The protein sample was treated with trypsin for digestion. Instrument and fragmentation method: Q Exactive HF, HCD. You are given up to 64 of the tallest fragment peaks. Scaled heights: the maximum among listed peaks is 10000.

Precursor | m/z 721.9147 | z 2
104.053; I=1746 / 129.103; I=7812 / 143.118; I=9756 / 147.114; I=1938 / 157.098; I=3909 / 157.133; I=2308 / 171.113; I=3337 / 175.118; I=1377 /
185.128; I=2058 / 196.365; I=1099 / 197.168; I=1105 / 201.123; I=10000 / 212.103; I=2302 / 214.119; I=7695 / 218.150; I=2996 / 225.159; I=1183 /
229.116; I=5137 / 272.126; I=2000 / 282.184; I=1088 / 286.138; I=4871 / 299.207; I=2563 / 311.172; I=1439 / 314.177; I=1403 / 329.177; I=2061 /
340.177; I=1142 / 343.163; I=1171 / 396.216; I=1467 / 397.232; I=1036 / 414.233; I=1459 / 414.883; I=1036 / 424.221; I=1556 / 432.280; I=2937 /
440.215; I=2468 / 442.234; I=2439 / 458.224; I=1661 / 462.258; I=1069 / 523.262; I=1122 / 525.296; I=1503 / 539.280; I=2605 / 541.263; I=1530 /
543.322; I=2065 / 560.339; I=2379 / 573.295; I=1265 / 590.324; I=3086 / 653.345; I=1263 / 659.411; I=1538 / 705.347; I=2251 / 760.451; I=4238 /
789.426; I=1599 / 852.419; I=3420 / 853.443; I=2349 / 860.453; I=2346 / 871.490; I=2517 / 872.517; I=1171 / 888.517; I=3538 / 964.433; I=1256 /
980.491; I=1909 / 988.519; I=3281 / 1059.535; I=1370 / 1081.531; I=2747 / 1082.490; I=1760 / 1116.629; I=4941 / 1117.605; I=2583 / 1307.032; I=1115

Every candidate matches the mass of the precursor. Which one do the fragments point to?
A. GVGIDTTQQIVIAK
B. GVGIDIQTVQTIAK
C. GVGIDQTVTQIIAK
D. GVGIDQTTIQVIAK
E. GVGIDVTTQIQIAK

GVGIDIQTVQTIAK, candidate B. Matched b and y ions stand at 6 for A, 11 for B, 6 for C, 6 for D and 6 for E.

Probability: 0.99
Assignments: y2-NH3 201.12 | a2 129.10 | b3 214.12 | y10 1116.63 | internal-GID 286.14 | y7 760.45 | b2 157.10 | y8 888.52 | y2 218.15 | y4 432.28 | y8-NH3 871.49 | b5 442.23 | y5 560.34 | y1 147.11 | internal-DIQT 458.22 | b5-H2O 424.22 | y6 659.41 | a5 414.23